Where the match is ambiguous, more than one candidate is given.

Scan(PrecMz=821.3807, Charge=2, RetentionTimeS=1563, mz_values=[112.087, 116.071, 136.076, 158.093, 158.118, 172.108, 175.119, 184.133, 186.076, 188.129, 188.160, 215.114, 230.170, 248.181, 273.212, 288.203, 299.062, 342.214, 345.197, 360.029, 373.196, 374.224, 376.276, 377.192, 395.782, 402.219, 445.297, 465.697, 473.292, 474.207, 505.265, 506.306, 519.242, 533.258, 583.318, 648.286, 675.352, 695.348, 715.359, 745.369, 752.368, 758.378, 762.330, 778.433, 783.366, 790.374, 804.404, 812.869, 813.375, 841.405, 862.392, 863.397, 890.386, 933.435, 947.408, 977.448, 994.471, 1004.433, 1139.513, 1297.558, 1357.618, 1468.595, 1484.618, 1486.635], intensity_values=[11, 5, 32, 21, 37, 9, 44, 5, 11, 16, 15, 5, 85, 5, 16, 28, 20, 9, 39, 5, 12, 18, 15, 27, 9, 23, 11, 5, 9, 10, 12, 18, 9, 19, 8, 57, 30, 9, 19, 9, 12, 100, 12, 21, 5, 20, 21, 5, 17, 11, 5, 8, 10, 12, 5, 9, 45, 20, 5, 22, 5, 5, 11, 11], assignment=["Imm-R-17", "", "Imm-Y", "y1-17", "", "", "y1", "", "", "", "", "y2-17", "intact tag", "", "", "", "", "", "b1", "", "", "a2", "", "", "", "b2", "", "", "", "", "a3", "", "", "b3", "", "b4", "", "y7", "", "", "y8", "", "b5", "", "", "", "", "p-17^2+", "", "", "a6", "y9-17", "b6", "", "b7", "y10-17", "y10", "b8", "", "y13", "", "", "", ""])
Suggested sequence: (tmt)-DGMDNQGGYGSVGR (99%)
Calculated mass: 1640.7416 Da
Error: +3.2 ppm
From protein: Heterogeneous nuclear ribonucleoprotein H3 (Hnrnph3, D3Z3N4)
Position in protein: 288-301
Species: Mus musculus

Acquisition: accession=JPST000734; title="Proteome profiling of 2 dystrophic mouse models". Source organism: Mus musculus. Recorded for this sample: strain: C57BL/6 background; material: tibialis anterior muscle; health: mixed: healthy and Duchenne muscular dystrophy models; time: 80 weeks of age; multiplexed genotypes: wild type, mdx, mdx52 (3 mice each); fraction: IEF fraction 17. Enzyme used for proteolysis: trypsin. Acquired on Q Exactive with HCD.